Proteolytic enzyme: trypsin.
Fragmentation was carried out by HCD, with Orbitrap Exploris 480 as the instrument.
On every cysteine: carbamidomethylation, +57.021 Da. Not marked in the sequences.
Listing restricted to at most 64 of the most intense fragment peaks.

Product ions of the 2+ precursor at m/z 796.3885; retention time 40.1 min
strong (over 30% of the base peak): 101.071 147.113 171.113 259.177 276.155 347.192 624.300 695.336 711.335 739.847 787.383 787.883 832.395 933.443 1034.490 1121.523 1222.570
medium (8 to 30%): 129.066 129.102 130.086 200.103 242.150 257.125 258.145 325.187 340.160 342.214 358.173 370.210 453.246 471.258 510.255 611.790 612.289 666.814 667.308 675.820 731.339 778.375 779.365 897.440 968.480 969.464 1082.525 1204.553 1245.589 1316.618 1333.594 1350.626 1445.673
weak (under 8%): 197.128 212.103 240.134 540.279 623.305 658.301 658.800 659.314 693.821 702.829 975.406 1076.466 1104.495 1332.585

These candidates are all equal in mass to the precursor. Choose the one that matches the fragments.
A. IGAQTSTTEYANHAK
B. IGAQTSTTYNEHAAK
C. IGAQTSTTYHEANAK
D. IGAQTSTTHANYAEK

IGAQTSTTHANYAEK (D).

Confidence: 0.99
Peak assignments:
mz,ion
101.071,imm(Q)
129.066,GA internal
129.102,y1-H2O
130.086,y1-NH3
147.113,y1
171.113,b2
200.103,AQ internal
242.150,b3
257.125,GAQ internal
258.145,y2-H2O
276.155,y2
340.160,TTH internal
342.214,a4
347.192,y3
358.173,GAQT internal
370.210,b4
453.246,b5-H2O
471.258,b5
510.255,y4
540.279,b6-H2O
611.790,y11²⁺
612.289,y11²⁺ M+1
624.300,y5
666.814,y12-H2O²⁺
667.308,y12-NH3²⁺
675.820,y12²⁺
695.336,y6
702.829,y13-NH3²⁺
711.335,y13²⁺
731.339,y14-NH3²⁺
739.847,y14²⁺
787.383,precursor-H2O²⁺
787.883,precursor-NH3²⁺
832.395,y7
897.440,b9
933.443,y8
968.480,b10
1034.490,y9
1082.525,b11
1104.495,y10-NH3
1121.523,y10
1204.553,y11-H2O
1222.570,y11
1245.589,b12
1316.618,b13
1333.594,y12-NH3
1350.626,y12
1445.673,b14